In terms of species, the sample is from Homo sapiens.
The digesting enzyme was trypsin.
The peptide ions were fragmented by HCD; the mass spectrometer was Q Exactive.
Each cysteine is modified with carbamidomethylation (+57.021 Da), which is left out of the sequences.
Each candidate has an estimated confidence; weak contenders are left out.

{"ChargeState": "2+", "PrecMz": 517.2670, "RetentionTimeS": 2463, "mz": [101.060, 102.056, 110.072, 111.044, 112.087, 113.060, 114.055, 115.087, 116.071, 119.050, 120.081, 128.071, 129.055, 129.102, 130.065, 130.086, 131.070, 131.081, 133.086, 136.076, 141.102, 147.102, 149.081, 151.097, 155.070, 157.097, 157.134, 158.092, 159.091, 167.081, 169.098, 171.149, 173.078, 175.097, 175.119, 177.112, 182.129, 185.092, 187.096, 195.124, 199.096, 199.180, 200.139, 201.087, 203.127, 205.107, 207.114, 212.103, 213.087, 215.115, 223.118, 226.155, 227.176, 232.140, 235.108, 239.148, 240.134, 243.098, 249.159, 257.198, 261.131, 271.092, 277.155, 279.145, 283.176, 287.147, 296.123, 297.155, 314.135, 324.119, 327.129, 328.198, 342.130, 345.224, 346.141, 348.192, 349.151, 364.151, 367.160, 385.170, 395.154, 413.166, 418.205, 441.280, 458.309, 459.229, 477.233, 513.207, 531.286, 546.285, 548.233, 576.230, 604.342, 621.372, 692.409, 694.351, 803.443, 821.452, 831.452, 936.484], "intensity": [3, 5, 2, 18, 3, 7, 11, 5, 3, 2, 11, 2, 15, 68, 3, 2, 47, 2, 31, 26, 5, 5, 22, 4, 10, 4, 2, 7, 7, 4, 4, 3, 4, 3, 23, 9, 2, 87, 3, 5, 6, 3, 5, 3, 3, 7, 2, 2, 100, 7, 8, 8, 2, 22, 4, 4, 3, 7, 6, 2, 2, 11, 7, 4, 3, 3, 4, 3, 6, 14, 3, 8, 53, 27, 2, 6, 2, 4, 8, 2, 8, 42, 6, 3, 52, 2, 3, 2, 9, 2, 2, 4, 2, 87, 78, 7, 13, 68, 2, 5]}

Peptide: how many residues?
9 residues.

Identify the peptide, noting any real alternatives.
#1 [Delta:H(2)C(2)]-ADEAYLIGR [0.90]

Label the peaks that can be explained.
{"y1+": 175.119, "y2+": 232.140, "y3+": 345.224, "y4+": 458.309, "y5+": 621.372, "y6+": 692.409, "y7+": 821.452, "y8+": 936.484, "b2+": 213.087, "b3+": 342.130, "b4+": 413.166, "b5+": 576.230, "y1-NH3+": 158.092, "y2-NH3+": 215.115, "y3-NH3+": 328.198, "y4-NH3+": 441.280, "y5-NH3+": 604.342, "y7-H2O+": 803.443, "b3-H2O+": 324.119, "b4-H2O+": 395.154, "a2+": 185.092, "a3+": 314.135, "a4+": 385.170, "a5+": 548.233, "internal LI-CO": 199.180, "internal EA": 201.087, "internal AY-CO": 207.114, "internal LI": 227.176, "internal AY": 235.108, "internal YL-CO": 249.159, "internal YL": 277.155, "internal EAY-H2O": 346.141, "internal AYL": 348.192, "internal EAY": 364.151, "internal EAYL": 477.233, "imm. E": 102.056, "imm. R-NH3": 112.087, "imm. Y": 136.076}

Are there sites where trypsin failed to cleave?
No site was missed.